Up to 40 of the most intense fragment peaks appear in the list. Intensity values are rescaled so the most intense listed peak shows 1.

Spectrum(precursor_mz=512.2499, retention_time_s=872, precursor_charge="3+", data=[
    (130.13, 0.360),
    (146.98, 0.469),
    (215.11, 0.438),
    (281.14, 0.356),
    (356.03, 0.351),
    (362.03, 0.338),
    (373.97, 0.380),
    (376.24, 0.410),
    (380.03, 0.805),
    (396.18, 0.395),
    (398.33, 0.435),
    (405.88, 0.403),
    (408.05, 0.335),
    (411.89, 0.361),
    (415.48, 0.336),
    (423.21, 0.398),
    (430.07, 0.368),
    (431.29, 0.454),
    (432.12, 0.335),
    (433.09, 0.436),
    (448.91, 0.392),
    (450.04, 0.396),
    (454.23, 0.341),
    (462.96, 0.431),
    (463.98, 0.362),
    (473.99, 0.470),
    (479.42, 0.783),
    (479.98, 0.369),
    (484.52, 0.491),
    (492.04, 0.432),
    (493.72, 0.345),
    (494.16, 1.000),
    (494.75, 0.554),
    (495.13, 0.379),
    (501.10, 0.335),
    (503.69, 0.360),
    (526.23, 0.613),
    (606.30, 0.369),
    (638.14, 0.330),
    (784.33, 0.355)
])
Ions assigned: b4 = 526.23, y1 = 146.98, b3 = 398.33, b6++ = 376.24, b7++ = 450.04, y6 = 784.33
Ranking:
- QRIQPQM[Oxidation]DM[Oxidation]VEK [0.90]
Monoisotopic mass: 1533.7279 Da; Mass error: -0.1 ppm; Taxon: Homo sapiens; Order not fixed by the main ion series: Q1-I3, P5-Q6, D8-E11

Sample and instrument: Material from Homo sapiens was analysed. The study asks how long-lived oocytes keep mitochondrial activity while avoiding reactive oxygen species, and whether early oocytes lack mitochondrial complex I. In this human dataset, primordial follicles and ovarian somatic cells from ovarian surgery tissue (pooled from two individuals) were compared by label-free proteomics. Recorded for this sample: clinical group: ovarian surgery patients. For digestion, trypsin was used. Spectra were recorded on Orbitrap Eclipse using HCD fragmentation. Fragment m/z values are accurate only to about 0.5.